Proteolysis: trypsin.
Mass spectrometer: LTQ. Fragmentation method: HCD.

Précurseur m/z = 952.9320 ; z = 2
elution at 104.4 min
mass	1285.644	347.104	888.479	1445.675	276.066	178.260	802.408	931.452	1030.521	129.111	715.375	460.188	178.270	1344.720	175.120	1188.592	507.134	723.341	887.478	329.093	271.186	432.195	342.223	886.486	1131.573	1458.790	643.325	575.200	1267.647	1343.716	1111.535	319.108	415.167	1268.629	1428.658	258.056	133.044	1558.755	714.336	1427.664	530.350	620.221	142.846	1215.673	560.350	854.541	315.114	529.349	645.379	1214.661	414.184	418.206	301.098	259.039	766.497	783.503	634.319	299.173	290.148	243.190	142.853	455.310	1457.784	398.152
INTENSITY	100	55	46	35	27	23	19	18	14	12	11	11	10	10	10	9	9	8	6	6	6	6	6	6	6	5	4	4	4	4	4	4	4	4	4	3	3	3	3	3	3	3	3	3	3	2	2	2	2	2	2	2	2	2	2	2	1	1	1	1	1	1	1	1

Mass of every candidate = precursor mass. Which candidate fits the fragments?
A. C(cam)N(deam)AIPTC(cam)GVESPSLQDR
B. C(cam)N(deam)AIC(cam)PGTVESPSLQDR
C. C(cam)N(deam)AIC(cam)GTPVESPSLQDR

Final answer: B, C(cam)N(deam)AIC(cam)PGTVESPSLQDR. Per candidate, the matched b and y ions number 13 for A, 18 for B and 16 for C.

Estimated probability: 99%
Fragment assignments: 133.044 a1, 175.120 y1, 258.056 b2-H2O, 259.039 b2-NH3, 276.066 b2, 290.148 y2, 315.114 internal C(cam)PG, 319.108 a3, 329.093 b3-H2O, 347.104 b3, 418.206 y3, 432.195 a4, 460.188 b4, 620.221 b5, 634.319 y12-H2O²⁺, 643.325 y12²⁺, 714.336 y13-H2O²⁺, 715.375 y6, 723.341 y13²⁺, 802.408 y7, 931.452 y8, 1030.521 y9, 1131.573 y10, 1188.592 y11, 1285.644 y12, 1427.664 y13-H2O, 1428.658 y13-NH3, 1445.675 y13, 1558.755 y14